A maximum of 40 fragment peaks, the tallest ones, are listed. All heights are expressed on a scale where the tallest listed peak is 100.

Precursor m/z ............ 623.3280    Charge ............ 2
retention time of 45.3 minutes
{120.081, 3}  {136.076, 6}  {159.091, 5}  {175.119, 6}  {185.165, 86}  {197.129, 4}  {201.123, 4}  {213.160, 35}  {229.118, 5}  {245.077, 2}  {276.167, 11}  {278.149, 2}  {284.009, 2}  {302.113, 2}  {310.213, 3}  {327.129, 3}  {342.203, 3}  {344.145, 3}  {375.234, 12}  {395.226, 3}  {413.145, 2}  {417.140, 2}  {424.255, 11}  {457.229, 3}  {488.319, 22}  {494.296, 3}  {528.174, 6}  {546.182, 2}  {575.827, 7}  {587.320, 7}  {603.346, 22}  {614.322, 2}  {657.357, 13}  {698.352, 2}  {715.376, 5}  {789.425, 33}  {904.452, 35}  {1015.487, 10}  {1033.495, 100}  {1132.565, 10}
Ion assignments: imm(W) (159.09); y1 (175.12); a2 (185.17); VT internal (201.12); b2 (213.16); VE internal (229.12); ED internal (245.08); y2 (276.17); DW internal (302.11); b3 (342.20); VED internal (344.15); y3 (375.23); DWD internal (417.14); b4 (457.23); y4 (488.32); EDWD internal (546.18); y5 (603.35); precursor-H2O++ (614.32); y6 (789.43); y7 (904.45); y8-H2O (1015.49); y8 (1033.50); y9 (1132.57)
Top candidate: LVEDWDLVTR (99%)
Formula: C56H88N14O18 | Theoretical neutral mass: 1244.6401 Da | Precursor error: +1.1 ppm | Explained intensity: 84% | Bonds covered: 9 of 9 | Neutral mass: 1244.641 Da

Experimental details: Sample from Homo sapiens. Fragmentation | HCD.